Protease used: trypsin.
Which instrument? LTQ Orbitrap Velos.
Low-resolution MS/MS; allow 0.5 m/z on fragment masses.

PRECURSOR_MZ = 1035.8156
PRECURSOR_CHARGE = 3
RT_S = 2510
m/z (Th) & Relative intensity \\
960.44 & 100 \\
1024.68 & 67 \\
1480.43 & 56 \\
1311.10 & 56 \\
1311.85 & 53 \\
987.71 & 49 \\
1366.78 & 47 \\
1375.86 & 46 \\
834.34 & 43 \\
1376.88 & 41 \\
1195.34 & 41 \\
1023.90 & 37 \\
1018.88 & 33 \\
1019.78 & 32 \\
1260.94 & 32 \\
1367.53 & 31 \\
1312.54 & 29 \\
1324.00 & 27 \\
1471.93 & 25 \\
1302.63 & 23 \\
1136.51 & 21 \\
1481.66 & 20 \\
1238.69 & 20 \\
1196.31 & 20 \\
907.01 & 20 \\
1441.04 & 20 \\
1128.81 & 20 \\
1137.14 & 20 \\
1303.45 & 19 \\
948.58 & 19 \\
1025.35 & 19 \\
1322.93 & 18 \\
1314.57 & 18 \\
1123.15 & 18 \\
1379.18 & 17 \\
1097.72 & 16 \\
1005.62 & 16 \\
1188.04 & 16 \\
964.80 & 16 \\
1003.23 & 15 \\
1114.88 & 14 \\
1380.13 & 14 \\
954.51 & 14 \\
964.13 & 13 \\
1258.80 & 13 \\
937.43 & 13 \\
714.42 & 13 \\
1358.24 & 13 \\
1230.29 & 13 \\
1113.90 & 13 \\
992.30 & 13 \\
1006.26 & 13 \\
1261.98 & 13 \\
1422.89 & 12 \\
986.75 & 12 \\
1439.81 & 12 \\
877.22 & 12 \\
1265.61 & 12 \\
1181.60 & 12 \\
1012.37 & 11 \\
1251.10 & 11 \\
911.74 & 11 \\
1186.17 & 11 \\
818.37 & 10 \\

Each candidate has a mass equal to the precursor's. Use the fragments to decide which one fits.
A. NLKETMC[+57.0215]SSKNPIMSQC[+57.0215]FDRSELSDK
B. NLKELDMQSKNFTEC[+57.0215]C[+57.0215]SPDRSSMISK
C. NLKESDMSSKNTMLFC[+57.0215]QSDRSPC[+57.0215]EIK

Answer: A, NLKETMC[+57.0215]SSKNPIMSQC[+57.0215]FDRSELSDK. For the b and y ions, the match counts are 18 for A, 9 for B and 8 for C.

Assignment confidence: 0.99
Marked peaks: y7+ (834.34), b7+ (877.22), y15++ (907.01), y24+++ (960.44), y16++ (964.13), b17++ (1005.62), y19++ (1114.88), b19++ (1136.51), y20++ (1195.34), y21++ (1260.94), y22++ (1311.10), b22++ (1322.93), y23++ (1375.86), b23++ (1379.18), b24++ (1422.89), y24++ (1439.81), b25++ (1480.43)